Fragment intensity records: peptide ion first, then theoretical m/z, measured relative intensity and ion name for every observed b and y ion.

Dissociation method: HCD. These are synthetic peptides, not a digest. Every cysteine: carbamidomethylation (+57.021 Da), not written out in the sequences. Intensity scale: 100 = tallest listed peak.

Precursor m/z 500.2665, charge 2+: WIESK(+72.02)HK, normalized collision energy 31
  147.1128:12% [y(1)]
  284.1717:23% [y(2)]
  286.1635:1% [y(4)++]
  300.1707:15% [b(2)]
  350.6848:1% [y(5)++]
  407.2269:6% [y(6)++]
  429.2133:2% [b(3)]
  484.2878:7% [y(3)]
  516.2453:1% [b(4)]
  571.3198:27% [y(4)]
  700.3624:100% [y(5)]
  716.3614:1% [b(5)]
  813.4465:40% [y(6)]

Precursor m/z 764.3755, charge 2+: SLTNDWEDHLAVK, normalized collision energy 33
  147.1128:56% [y(1)]
  201.1234:100% [b(2)]
  246.1812:33% [y(2)]
  302.1711:27% [b(3)]
  317.2183:49% [y(3)]
  430.3024:29% [y(4)]
  499.2587:8% [y(8)++]
  531.2409:10% [b(5)]
  556.7722:8% [y(9)++]
  567.3613:47% [y(5)]
  606.2700:4% [b(10)++]
  613.7936:6% [y(10)++]
  664.3175:18% [y(11)++]
  682.3882:33% [y(6)]
  811.4308:47% [y(7)]
  846.3629:2% [b(7)]
  961.3898:4% [b(8)]
  997.5101:55% [y(8)]
  1098.4487:9% [b(9)]
  1112.5371:42% [y(9)]
  1211.5327:11% [b(10)]
  1226.5801:44% [y(10)]
  1282.5698:13% [b(11)]
  1327.6277:36% [y(11)]
  1381.6383:6% [b(12)]

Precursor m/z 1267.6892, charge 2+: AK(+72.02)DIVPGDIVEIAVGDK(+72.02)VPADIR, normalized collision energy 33
  175.1190:7% [y(1)]
  272.1605:32% [b(2)]
  288.2030:71% [y(2)]
  387.1874:100% [b(3)]
  403.2299:2% [y(3)]
  474.2671:1% [y(4)]
  500.2715:33% [b(4)]
  571.3198:42% [y(5)]
  599.3399:11% [b(5)]
  670.3882:8% [y(6)]
  696.3926:5% [b(6)]
  868.4411:2% [b(8)]
  870.5043:23% [y(7)]
  968.5229:3% [y(18)++]
  981.5251:2% [b(9)]
  985.5313:5% [y(8)]
  1042.5527:38% [y(9)]
  1141.6212:18% [y(10)]
  1209.6361:2% [b(11)]
  1212.6583:28% [y(11)]
  1322.7202:1% [b(12)]
  1325.7423:13% [y(12)]
  1454.7849:15% [y(13)]
  1553.8534:11% [y(14)]
  1666.9374:8% [y(15)]
  1781.9644:2% [y(16)]
  1838.9858:3% [y(17)]
  1936.0386:50% [y(18)]

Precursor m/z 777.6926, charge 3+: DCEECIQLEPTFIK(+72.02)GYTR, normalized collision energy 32
  175.1190:12% [y(1)]
  276.1666:11% [y(2)]
  348.6874:5% [y(5)++]
  405.2294:5% [y(6)++]
  439.2299:7% [y(3)]
  478.7636:4% [y(7)++]
  496.2514:51% [y(4)]
  529.2875:1% [y(8)++]
  577.8138:36% [y(9)++]
  696.3675:40% [y(5)]
  698.8772:1% [y(11)++]
  809.4516:26% [y(6)]
  956.5200:27% [y(7)]
  1048.4073:1% [b(8)]
  1057.5676:14% [y(8)]
  1108.5217:1% [y(17)++]
  1154.6205:100% [y(9)]
  1283.6631:9% [y(10)]
  1396.7471:8% [y(11)]
  1522.6189:1% [b(12)]
  1524.8057:1% [y(12)]
  1637.8898:1% [y(13)]

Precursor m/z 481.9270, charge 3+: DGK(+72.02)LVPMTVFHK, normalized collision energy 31
  147.1128:100% [y(1)]
  173.0557:40% [b(2)]
  187.0895:32% [b(3)++]
  284.1717:23% [y(2)]
  373.1718:99% [b(3)]
  381.7020:3% [y(6)++]
  430.2284:87% [y(7)++]
  431.2401:39% [y(3)]
  486.2558:34% [b(4)]
  507.2704:4% [b(9)++]
  530.3085:15% [y(4)]
  585.3243:14% [b(5)]
  631.3562:63% [y(5)]
  682.3770:12% [b(6)]
  762.3967:22% [y(6)]
  813.4175:2% [b(7)]
  859.4495:42% [y(7)]
  958.5179:4% [y(8)]

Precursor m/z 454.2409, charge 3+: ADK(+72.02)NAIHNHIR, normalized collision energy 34
  175.1190:50% [y(1)]
  187.0713:18% [b(2)]
  288.2030:14% [y(2)]
  338.6855:51% [y(5)++]
  387.1874:9% [b(3)]
  395.2275:16% [y(6)++]
  425.2619:33% [y(3)]
  430.7461:23% [y(7)++]
  487.7676:29% [y(8)++]
  501.2303:25% [b(4)]
  539.3049:77% [y(4)]
  587.8256:22% [y(9)++]
  593.8018:7% [b(10)++]
  645.3391:24% [y(10)++]
  676.3638:100% [y(5)]
  789.4478:45% [y(6)]
  860.4849:30% [y(7)]
  974.5279:40% [y(8)]

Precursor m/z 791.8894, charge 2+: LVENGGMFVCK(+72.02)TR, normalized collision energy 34
  175.1190:100% [y(1)]
  213.1598:67% [b(2)]
  276.1666:19% [y(2)]
  342.2024:19% [b(3)]
  476.2827:22% [y(3)]
  1070.5122:51% [y(8)]
  1127.5336:44% [y(9)]

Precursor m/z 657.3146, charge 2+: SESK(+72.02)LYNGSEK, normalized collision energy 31
  147.1128:54% [y(1)]
  217.0819:68% [b(2)]
  276.1554:22% [y(2)]
  304.1139:18% [b(3)]
  363.1874:11% [y(3)]
  405.7032:3% [y(7)++]
  420.2089:28% [y(4)]
  476.2245:11% [b(8)++]
  504.2300:14% [b(4)]
  505.7613:3% [y(8)++]
  534.2518:50% [y(5)]
  549.2773:10% [y(9)++]
  584.2618:2% [b(10)++]
  617.3141:3% [b(5)]
  697.3151:100% [y(6)]
  810.3992:71% [y(7)]
  951.4418:2% [b(8)]
  1010.5153:27% [y(8)]
  1038.4739:4% [b(9)]
  1097.5474:60% [y(9)]

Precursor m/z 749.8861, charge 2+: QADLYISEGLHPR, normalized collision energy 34
  175.1190:13% [y(1)]
  200.1030:15% [b(2)]
  272.1717:36% [y(2)]
  315.1299:29% [b(3)]
  398.2090:1% [y(7)++]
  409.2306:13% [y(3)]
  428.2140:9% [b(4)]
  454.7511:2% [y(8)++]
  522.3147:4% [y(4)]
  536.2827:3% [y(9)++]
  579.3362:34% [y(5)]
  591.2773:5% [b(5)]
  592.8248:1% [y(10)++]
  685.8568:1% [y(12)++]
  704.3614:1% [b(6)]
  708.3787:14% [y(6)]
  795.4108:100% [y(7)]
  908.4948:85% [y(8)]
  1071.5582:75% [y(9)]
  1184.6422:22% [y(10)]
  1299.6692:35% [y(11)]
  1370.7063:8% [y(12)]